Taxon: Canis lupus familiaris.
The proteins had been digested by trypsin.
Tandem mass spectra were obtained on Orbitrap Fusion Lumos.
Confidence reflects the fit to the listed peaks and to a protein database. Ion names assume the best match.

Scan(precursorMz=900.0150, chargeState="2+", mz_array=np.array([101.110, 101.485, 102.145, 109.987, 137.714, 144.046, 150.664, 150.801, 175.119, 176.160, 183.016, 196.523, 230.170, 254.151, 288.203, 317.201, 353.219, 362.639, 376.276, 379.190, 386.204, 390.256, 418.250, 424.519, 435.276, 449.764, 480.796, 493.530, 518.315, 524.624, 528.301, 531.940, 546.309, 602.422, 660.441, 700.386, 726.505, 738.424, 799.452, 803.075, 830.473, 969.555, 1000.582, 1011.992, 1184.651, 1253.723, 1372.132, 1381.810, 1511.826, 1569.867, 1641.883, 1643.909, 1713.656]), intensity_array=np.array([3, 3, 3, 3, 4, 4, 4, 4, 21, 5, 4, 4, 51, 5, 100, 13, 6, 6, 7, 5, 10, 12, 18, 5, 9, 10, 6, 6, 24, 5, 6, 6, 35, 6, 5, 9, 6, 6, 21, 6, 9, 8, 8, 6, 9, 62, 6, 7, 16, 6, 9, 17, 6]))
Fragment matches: 175.12 y1 | 288.20 y2 | 830.47 y7 | 1000.58 y9 | 1253.72 y12 | 317.20 b1 | 418.25 b2 | 546.31 b3 | 700.39 b5 | 799.45 b6 | 969.56 b8 | 1184.65 b10 | 1511.83 b13 | 386.20 y3-NH3 | 528.30 b3-H2O | 390.26 a2 | 518.32 a3 | 254.15 internal PGV | 353.22 internal PGVV | 230.17 tag ion
Sequence: [TMT6plex]-STQPGVVASQVLDLR (99%)
Formula: C75[13C]4H136N21[15N]O25
Precursor mass error: +0.2 ppm
Matched intensity: 70%
Species: Canis lupus
Precursor neutral mass: 1798.015 Da
Residues whose order the peaks leave open: P4-G5, V7-A8, S9-Q10, V11-D13